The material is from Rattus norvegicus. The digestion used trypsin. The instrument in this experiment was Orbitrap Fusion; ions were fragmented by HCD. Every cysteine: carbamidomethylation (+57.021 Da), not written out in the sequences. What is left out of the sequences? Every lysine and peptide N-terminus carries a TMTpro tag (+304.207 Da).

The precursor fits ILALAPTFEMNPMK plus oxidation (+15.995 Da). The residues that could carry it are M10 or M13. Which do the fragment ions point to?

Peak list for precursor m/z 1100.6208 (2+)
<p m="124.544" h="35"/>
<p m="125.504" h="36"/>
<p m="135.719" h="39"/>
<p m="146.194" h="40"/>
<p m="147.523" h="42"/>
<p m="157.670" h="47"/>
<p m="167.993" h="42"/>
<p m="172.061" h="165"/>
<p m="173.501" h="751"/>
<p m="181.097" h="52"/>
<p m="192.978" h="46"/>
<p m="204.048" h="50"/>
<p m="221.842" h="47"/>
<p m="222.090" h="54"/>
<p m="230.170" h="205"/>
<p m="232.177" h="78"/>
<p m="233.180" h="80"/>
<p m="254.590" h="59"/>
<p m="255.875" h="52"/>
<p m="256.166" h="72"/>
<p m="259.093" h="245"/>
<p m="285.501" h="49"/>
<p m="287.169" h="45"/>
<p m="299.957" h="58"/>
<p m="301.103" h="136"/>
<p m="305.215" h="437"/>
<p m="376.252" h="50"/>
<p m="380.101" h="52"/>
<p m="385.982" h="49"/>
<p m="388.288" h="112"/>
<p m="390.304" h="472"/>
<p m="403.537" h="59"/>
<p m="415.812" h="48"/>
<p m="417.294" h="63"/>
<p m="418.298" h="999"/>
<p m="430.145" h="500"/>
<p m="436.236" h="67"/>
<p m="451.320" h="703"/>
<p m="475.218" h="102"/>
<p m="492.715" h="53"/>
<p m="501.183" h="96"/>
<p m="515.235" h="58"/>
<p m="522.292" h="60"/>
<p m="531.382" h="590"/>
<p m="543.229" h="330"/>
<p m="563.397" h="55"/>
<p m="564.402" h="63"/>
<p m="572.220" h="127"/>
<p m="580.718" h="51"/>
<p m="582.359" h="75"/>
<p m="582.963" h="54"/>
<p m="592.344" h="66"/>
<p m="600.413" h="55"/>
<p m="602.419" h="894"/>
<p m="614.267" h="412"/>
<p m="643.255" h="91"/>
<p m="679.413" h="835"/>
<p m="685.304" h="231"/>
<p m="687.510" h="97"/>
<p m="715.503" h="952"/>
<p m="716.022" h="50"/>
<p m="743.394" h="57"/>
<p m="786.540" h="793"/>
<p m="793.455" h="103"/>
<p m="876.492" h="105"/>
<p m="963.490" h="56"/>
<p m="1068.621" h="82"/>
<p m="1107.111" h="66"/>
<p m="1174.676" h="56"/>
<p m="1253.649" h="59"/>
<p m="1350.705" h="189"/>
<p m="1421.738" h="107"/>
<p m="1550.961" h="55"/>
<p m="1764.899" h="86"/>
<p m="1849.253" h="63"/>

It sits on M10: ILALAPTFEM[Oxidation]NPMK. ion(s): y2 at 582.359, y3 at 679.413 and y4 at 793.455 | fits: M10 | does not fit: M13.

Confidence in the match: very strong, 99%
Fragment assignments:
internal ALA 256.166
tag ion 305.215
a1 390.304
b1 418.298
y1 451.320
internal PTFE 475.218
b2 531.382
y2 582.359
b3 602.419
y3 679.413
a4 687.510
b4 715.503
b5 786.540
y4 793.455
y5-64 876.492
prec-64^2+ 1068.621
y8-64 1253.649
y9-64 1350.705
y10-64 1421.738